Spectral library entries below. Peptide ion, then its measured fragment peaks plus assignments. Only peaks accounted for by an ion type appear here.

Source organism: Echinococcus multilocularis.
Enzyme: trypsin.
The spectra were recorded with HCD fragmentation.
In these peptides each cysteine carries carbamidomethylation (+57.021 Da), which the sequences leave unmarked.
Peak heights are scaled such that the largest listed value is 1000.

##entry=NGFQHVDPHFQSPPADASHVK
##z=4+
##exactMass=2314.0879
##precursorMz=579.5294
Peak m/z     height       assignment
172.071      120          b2
207.125      96           int PH-CO
209.141      118          int HV-CO
225.098      118          int SH
235.119      498          int PH
237.135      128          int HV
246.181      82           y2
284.126      110          int PAD
285.136      89           int HF
296.137      74           int ASH
319.142      175          b3
324.168      110          int SHV
352.162      349          int HVD
363.164      76           int FQS
381.176      160          int PPAD
382.186      74           int PHF
383.242      168          y3
395.202      84           int ASHV
411.163      189          int DASH
461.242      203          y9++
470.272      229          y4
541.311      359          y5
567.238      90           b5-NH3
581.267      240          b10-H2O++
584.254      108          b5
597.278      672          int PHFQS
654.301      79           b11++
656.334      625          y6
683.318      133          b6
688.810      162          b12-H2O++
689.313      162          b12-NH3++
697.811      177          b12++
727.370      473          y7
781.326      299          b7-NH3
798.352      1000         b7
806.408      73           y8-H2O
824.425      627          y8
921.484      143          y9
$$$$
Confidence: almost certain, 99%